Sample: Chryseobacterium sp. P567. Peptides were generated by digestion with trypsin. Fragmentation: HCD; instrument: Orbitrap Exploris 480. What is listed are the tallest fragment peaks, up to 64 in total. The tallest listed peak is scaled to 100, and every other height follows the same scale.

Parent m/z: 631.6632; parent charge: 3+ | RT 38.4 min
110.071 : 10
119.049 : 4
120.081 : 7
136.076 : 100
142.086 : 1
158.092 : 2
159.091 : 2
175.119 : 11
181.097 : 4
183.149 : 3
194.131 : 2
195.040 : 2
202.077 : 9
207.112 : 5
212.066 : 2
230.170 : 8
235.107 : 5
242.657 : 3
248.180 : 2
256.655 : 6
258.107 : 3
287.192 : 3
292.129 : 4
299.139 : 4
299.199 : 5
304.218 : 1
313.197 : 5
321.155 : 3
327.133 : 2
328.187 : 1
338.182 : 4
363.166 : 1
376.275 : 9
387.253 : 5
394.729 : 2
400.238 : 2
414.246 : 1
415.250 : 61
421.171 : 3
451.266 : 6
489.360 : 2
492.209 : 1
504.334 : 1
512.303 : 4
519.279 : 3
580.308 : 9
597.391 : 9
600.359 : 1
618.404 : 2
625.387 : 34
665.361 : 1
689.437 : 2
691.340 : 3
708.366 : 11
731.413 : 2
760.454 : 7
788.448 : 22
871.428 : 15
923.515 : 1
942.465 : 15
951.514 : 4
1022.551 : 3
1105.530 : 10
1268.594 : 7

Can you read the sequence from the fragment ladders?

The precursor m/z of 631.6632 at charge 3+ translates to a neutral mass of 1891.968 Da.

Start at 19.018 (water plus a proton) and follow the y series from the C-terminus:
y1 175.119: +156.101 = R
y2 338.182: +163.063 = Y
y3 451.266: +113.084 = L/I
y4 580.308: +129.042 = E
y5 708.366: +128.058 = Q
y6 871.428: +163.062 = Y
y7 942.465: +71.037 = A
y8 1105.530: +163.065 = Y
y9 1268.594: +163.064 = Y
Step from the last y ion to MH+: 624.38 = a gap, not read here

b fragments, read from the N-terminus, starting with one proton (1.007):
b1 287.192: +286.185 = G with the terminal +229.16
b2 415.250: +128.058 = Q
b3 512.303: +97.053 = P
b4 625.387: +113.084 = L/I
b5 788.448: +163.061 = Y
b6 951.514: +163.066 = Y
b7 1022.551: +71.037 = A

(+229.16)-GQPLYYAYQELYR matches; calculated mass 1891.967 Da. The mass differences alone cannot distinguish L from I.

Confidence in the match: very strong, 99%
Fragment ions:
imm(Y) 136.076
y1-NH3 158.092
y1 175.119
int YA-CO 207.112
whole tag 230.170
int YA 235.107
int QE 258.107
b1 287.192
int YQ 292.129
int YY-CO 299.139
y2-NH3 321.155
int YY 327.133
y2 338.182
int AYQ 363.166
a2 387.253
b2 415.250
int YQE 421.171
y3 451.266
int AYQE 492.209
b3 512.303
y4 580.308
a4 597.391
b4 625.387
y10++ 691.340
y5 708.366
a5 760.454
b5 788.448
y6 871.428
a6 923.515
y7 942.465
b6 951.514
b7 1022.551
y8 1105.530
y9 1268.594